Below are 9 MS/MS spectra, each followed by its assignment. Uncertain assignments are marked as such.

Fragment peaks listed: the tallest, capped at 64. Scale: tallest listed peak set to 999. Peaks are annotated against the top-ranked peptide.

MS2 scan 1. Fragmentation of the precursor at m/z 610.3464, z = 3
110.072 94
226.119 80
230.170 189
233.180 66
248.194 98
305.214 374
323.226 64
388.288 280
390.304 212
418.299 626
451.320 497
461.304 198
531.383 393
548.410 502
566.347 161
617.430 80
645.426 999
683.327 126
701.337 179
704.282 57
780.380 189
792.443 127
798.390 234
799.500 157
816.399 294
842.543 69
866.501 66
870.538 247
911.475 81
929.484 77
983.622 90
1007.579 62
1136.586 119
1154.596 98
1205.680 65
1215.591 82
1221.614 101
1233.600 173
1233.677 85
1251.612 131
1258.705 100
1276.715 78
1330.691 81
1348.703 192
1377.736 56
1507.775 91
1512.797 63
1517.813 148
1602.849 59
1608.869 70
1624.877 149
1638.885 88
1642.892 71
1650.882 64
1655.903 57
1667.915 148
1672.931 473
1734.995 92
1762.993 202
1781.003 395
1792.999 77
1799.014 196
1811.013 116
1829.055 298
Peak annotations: 645.426 = b3; 418.299 = b1; 451.320 = y1; 531.383 = b2; 305.214 = intact tag; 816.399 = y4; 798.390 = y4-H2O; 390.304 = a1; 701.337 = y3-H2O; 566.347 = y2; 911.475 = y5-H2O; 617.430 = a3; 929.484 = y5
Best candidate: (tmtpro)-ILNPSAIPEDK(tmtpro) and an aluminium ion in place of three protons (+23.958 Da), position not fixed by the fragments
Confidence: 90%
Runners-up: n/a

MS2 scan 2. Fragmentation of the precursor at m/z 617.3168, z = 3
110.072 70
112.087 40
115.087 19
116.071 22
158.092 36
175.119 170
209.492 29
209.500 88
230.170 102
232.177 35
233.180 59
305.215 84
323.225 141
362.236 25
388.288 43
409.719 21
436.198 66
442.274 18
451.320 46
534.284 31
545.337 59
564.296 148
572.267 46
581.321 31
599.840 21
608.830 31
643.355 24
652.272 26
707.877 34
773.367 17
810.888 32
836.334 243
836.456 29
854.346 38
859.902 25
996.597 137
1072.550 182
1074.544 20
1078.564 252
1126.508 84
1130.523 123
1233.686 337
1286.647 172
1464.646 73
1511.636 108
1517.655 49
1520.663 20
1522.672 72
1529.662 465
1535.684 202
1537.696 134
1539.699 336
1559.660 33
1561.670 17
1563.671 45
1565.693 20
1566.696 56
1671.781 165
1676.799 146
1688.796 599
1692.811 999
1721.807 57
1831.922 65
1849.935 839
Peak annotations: 1849.935 = precursor; 836.334 = y6-H2O; 1286.647 = y7; 175.119 = y1; 564.296 = b3; 996.597 = b4; 305.215 = intact tag; 436.198 = y3; 112.087 = immonium R-NH3; 854.346 = y6; 158.092 = y1-NH3; 707.877 = b7++; 652.272 = y5; 362.236 = b1; 643.355 = b6++; 599.840 = b5++
Best candidate: (tmtpro)-GSDK(tmtpro)W(ox)SEC(cam)TR
Confidence: 40%
Runners-up: n/a

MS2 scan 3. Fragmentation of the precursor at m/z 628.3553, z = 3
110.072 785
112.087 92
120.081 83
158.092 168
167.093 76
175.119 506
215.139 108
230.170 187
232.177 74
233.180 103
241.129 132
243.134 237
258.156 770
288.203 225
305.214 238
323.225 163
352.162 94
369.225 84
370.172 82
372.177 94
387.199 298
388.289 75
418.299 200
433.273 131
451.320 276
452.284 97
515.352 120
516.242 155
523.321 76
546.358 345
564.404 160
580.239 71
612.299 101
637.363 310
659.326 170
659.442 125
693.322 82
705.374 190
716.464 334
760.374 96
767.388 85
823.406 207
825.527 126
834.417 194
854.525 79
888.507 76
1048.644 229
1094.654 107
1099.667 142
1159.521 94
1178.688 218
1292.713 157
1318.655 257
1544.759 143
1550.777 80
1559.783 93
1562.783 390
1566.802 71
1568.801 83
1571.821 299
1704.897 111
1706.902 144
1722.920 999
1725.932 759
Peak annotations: 451.320 = y1; 1318.655 = b9; 305.214 = intact tag; 1048.644 = y6; 418.299 = b1; 834.417 = b5; 705.374 = b4; 564.404 = y2; 1292.713 = y8; 112.087 = immonium R-NH3
Best candidate: (tmtpro)-LGDDEVRNDLK(tmtpro) with an M+1 precursor
Confidence: 70%
Runners-up: n/a

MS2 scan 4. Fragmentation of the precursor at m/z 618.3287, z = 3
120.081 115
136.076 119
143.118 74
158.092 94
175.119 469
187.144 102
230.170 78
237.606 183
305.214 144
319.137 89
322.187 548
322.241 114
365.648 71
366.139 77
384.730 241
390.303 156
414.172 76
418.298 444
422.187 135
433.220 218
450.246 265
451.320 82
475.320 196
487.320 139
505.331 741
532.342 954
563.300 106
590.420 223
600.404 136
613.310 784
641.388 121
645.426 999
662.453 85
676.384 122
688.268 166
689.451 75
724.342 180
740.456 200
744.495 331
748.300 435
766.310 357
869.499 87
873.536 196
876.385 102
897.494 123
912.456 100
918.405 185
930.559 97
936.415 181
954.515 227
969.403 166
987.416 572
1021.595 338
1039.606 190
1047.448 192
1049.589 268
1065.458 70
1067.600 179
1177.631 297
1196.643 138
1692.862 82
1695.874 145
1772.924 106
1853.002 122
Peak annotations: 613.310 = y4; 322.187 = y2; 175.119 = y1; 418.298 = b1; 748.300 = y5-H2O; 766.310 = y5; 450.246 = y3; 433.220 = y3-NH3; 1047.448 = y8-H2O; 918.405 = y7-H2O; 936.415 = y7; 390.303 = a1; 305.214 = intact tag; 136.076 = immonium Y; 120.081 = immonium F; 158.092 = y1-NH3; 689.451 = b4; 1065.458 = y8
Best candidate: (tmtpro)-ITGLVEGLEYQFR plus an aluminium ion in place of three protons (+23.958 Da), site not determined
Confidence: 90%
Runners-up: n/a

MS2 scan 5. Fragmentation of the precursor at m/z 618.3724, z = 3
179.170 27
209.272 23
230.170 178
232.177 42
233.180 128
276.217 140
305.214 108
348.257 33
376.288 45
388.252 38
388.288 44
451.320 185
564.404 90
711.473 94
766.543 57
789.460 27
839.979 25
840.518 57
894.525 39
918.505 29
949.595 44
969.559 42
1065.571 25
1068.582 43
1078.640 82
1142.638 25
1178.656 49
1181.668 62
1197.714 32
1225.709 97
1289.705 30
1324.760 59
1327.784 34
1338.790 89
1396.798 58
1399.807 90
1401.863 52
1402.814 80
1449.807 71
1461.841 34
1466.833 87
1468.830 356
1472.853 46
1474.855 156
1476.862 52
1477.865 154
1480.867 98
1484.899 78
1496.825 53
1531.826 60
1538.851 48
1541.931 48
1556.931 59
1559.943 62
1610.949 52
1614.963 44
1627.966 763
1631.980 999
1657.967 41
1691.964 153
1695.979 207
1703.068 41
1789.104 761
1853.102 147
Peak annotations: 451.320 = y1; 1853.102 = precursor; 305.214 = intact tag; 1225.709 = b5-CH4SO; 711.473 = y3; 564.404 = y2; 1338.790 = b6-CH4SO; 1078.640 = b4-CH4SO; 840.518 = y4; 1401.863 = y6; 949.595 = b3-CH4SO; 969.559 = y5; 1289.705 = b5; 1142.638 = b4
Best candidate: (tmtpro)-M(ox)K(tmtpro)EEFLK(tmtpro)
Confidence: 90%
Runners-up: n/a

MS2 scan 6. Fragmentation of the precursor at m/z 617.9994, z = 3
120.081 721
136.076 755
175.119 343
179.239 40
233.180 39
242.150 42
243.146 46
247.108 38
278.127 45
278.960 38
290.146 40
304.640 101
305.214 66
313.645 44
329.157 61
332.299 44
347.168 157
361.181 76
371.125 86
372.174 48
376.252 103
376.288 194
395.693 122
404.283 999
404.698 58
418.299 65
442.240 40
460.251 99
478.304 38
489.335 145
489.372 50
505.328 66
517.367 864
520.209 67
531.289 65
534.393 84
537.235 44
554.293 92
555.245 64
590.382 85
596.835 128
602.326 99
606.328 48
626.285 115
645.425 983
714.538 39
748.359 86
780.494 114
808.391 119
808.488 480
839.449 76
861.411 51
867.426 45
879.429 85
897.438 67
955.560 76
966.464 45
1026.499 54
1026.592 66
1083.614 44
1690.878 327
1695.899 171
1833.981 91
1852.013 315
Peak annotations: no ion series assigned
Best candidate: no reliable match

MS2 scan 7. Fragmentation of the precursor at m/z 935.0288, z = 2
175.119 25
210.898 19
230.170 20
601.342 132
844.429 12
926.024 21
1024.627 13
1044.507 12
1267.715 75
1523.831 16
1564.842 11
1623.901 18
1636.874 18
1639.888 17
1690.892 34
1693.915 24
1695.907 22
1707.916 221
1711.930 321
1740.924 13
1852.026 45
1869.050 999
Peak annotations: 601.342 = y6; 1267.715 = b6; 175.119 = y1; 1523.831 = b9; 1024.627 = b4; 1044.507 = y10; 844.429 = y8
Best candidate: (tmtpro)-SK(tmtpro)AEQDAQGVAR with an M+1 precursor
Confidence: 90%
Runners-up: n/a

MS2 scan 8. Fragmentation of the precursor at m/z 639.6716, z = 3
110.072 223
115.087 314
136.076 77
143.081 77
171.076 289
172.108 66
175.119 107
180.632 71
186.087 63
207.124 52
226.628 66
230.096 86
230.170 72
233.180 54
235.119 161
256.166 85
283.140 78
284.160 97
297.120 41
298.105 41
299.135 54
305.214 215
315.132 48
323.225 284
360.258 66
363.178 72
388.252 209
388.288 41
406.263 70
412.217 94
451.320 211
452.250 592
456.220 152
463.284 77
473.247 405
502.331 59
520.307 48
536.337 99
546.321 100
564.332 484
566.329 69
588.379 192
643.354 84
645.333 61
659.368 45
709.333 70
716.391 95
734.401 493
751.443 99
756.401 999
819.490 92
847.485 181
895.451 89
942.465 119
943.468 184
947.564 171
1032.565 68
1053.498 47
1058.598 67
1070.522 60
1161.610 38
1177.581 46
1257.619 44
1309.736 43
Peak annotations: 756.401 = y7; 734.401 = b5; 564.332 = b3; 473.247 = y4; 171.076 = int(P(ox)G); 305.214 = intact tag; 847.485 = b6; 456.220 = y4-NH3; 942.465 = y9; 175.119 = y1; 546.321 = b3-H2O; 536.337 = a3; 284.160 = int(P(ox)GL); 716.391 = b5-H2O; 412.217 = int(P(ox)GLQ); 819.490 = a6; 643.354 = y6; 463.284 = b2; 143.081 = int(P(ox)G-CO); 406.263 = b1; 1032.565 = b8; 186.087 = int(QG); 1070.522 = y10; 299.135 = int(P(ox)GQ); 315.132 = int(QGE); 1053.498 = y10-NH3; 659.368 = b4-H2O; 1257.619 = b10-NH3; 297.120 = int(QGE-H2O); 1161.610 = b9
Best candidate: (tmtpro)-TGTP(ox)GLQGEP(ox)GLP(ox)GQR
Confidence: 75%
Runners-up: n/a

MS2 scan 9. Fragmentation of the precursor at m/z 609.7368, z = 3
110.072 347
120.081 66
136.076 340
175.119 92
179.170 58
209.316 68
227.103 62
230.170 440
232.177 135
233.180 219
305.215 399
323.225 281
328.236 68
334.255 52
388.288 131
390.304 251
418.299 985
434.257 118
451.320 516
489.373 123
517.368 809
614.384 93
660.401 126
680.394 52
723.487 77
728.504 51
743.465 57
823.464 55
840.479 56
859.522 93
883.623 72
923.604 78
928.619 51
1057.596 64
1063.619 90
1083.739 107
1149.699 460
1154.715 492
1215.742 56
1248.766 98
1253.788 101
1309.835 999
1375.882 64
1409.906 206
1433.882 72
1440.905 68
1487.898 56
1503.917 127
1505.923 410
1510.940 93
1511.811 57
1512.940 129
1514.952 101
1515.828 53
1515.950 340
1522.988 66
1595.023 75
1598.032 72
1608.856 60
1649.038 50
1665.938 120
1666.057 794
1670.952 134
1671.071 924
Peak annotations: 1309.835 = y6; 418.299 = b1; 517.368 = b2; 451.320 = y1; 305.215 = intact tag; 390.304 = a1; 489.373 = a2; 1083.739 = y4; 859.522 = int(PESLK(tmtpro)); 883.623 = y2; 1375.882 = b7; 743.465 = b4
Best candidate: (tmtpro)-LVPESLK(tmtpro)K(tmtpro) with an M+1 precursor
Confidence: 95%
Runners-up: n/a

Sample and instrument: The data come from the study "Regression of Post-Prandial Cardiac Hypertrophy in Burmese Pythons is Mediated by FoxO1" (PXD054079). This sample is of Python bivittatus origin. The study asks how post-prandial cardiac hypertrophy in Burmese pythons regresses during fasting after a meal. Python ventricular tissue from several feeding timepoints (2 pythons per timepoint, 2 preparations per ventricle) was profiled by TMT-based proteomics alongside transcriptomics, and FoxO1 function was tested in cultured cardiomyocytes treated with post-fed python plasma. Digestion enzyme: trypsin. These spectra were measured on Q Exactive HF-X. The peak lists were processed by MaxQuant, which moves fragments of known charge to their 1+ m/z.